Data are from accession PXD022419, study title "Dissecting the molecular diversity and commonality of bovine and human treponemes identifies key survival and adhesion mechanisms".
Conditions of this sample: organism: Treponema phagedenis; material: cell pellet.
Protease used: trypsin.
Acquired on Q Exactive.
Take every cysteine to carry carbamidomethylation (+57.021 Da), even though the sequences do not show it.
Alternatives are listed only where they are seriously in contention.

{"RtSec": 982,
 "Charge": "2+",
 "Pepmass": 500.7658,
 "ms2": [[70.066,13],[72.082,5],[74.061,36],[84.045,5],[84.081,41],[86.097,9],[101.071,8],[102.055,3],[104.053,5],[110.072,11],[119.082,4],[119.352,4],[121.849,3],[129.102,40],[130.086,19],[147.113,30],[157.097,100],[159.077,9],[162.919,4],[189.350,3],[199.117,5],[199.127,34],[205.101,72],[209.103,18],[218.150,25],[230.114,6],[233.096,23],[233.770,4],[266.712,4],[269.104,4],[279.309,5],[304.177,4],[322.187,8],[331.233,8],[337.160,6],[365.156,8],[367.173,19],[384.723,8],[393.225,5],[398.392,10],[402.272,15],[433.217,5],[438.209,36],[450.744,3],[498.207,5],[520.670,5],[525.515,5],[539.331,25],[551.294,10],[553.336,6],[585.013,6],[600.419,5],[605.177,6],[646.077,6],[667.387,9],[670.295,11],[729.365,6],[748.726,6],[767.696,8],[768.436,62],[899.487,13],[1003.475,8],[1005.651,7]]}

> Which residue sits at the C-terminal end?
Lysine [K].

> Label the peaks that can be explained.
147.11	y(1)
218.15	y(2)
331.23	y(3)
402.27	y(4)
539.33	y(5)
667.39	y(6)
768.44	y(7)
384.72	y(7)²⁺
899.49	y(8)
233.10	b(2)
670.30	b(6)
129.10	y(1)-H2O
130.09	y(1)-NH3
74.06	a(1)
205.10	a(2)
209.10	int(HA)
230.11	int(TQ)
322.19	int(HAI)
337.16	int(QHA)
367.17	int(TQH)
393.23	int(HAIA)
438.21	int(TQHA)
84.05	imm. Q-NH3
84.08	imm. K-NH3
86.10	imm. L/I
101.07	imm. Q
104.05	imm. M
110.07	imm. H

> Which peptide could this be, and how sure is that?
TMTQHAIAK (almost certain)

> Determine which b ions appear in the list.
b2 and b6.

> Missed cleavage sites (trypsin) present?
No, none.

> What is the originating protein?
V-type ATP synthase alpha chain (atpA, A0A0B7GUZ0, Treponema phagedenis), residues 247 to 255; number of other genes with the same peptide: 1.

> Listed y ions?
y1, y2, y3, y4, y5, y6, y7 and y8.